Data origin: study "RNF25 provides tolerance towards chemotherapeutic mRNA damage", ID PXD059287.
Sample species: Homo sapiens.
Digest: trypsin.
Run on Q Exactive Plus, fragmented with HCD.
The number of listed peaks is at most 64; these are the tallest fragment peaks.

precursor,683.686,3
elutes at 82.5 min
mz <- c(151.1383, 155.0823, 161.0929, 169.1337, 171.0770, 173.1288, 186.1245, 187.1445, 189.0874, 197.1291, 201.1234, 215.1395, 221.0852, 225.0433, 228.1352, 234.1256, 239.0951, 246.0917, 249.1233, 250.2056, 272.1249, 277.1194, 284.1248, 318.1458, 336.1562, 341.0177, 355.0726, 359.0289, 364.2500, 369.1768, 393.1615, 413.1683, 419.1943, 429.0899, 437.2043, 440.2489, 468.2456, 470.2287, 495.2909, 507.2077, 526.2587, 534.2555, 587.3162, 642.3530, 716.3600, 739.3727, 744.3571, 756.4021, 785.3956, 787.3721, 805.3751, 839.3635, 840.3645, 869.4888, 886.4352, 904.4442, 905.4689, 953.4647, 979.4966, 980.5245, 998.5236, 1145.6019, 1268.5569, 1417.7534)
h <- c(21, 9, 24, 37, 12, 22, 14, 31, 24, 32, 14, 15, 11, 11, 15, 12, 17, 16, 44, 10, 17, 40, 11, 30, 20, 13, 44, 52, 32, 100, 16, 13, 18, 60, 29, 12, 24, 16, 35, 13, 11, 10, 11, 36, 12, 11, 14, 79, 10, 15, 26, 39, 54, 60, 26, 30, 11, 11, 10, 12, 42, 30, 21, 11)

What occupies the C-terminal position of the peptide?
Lysine, K.

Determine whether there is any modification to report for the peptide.
Yes, the peptide is modified: a SILAC label on K18.

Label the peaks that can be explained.
151.1383: y1+ | 161.0929: a2+ | 169.1337: PV-CO internal | 171.0770: b2-H2O+ | 189.0874: b2+ | 197.1291: PV internal | 228.1352: LN internal | 246.0917: MN internal | 249.1233: FT internal | 250.2056: y2+ | 272.1249: VGD internal | 277.1194: FE internal | 318.1458: b3-H2O+ | 336.1562: b3+ | 364.2500: y3+ | 369.1768: PVGD internal | 393.1615: NFM internal | 419.1943: b4-H2O+ | 437.2043: b4+ | 468.2456: PVGDV internal | 495.2909: y4+ | 534.2555: b5+ | 739.3727: y6-NH3+ | 756.4021: y6+ | 805.3751: b8+ | 869.4888: y7+ | 886.4352: b9-H2O+ | 904.4442: b9+ | 980.5245: y8-H2O+ | 998.5236: y8+ | 1145.6019: y9+

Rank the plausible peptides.
TSFTPVGDVFELNFMNVK[+4.0251] (secure)

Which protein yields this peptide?
Dolichyl-diphosphooligosaccharide--protein glycosyltransferase subunit 2 (RPN2, P04844), residues 323 to 340.

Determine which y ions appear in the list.
y1, y2, y3, y4, y6, y7, y8 and y9.

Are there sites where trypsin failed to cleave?
None were missed.

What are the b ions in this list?
b2, b3, b4, b5, b8 and b9.